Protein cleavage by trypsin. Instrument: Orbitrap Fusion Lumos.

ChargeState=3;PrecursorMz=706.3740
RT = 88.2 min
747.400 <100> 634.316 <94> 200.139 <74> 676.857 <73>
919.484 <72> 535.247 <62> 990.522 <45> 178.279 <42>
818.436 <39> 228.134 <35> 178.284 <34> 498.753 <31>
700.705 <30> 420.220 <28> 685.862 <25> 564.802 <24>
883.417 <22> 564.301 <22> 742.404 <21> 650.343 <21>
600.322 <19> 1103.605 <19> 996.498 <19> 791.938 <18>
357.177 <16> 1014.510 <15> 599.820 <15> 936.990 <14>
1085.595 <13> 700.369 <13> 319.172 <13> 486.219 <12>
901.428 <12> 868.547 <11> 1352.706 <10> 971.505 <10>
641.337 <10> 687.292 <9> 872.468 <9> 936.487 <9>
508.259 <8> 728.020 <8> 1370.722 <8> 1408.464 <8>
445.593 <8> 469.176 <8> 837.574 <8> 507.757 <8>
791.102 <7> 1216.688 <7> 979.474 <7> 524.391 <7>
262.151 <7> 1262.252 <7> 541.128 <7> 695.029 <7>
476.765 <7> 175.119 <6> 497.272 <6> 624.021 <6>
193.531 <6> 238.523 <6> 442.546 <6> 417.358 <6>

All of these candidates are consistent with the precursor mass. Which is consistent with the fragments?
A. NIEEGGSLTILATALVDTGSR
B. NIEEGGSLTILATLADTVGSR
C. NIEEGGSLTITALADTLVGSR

A = NIEEGGSLTILATALVDTGSR. Looking at matched b and y ions, we get 19 for A, 15 for B and 14 for C.

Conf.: 0.99
Fragment matches: 175.119 -> y1; 200.139 -> a2; 228.134 -> b2; 262.151 -> y2; 319.172 -> y3; 357.177 -> b3; 420.220 -> y4; 486.219 -> b4; 535.247 -> y5; 634.316 -> y6; 687.292 -> b7; 700.369 -> parent-H2O 3+; 700.705 -> parent-NH3 3+; 747.400 -> y7; 818.436 -> y8; 872.468 -> y18-NH3 2+; 883.417 -> b9-H2O; 901.428 -> b9; 919.484 -> y9; 936.487 -> y19-H2O 2+; 936.990 -> y19-NH3 2+; 990.522 -> y10; 996.498 -> b10-H2O; 1014.510 -> b10; 1085.595 -> y11-H2O; 1103.605 -> y11; 1216.688 -> y12; 1352.706 -> b14-H2O; 1370.722 -> b14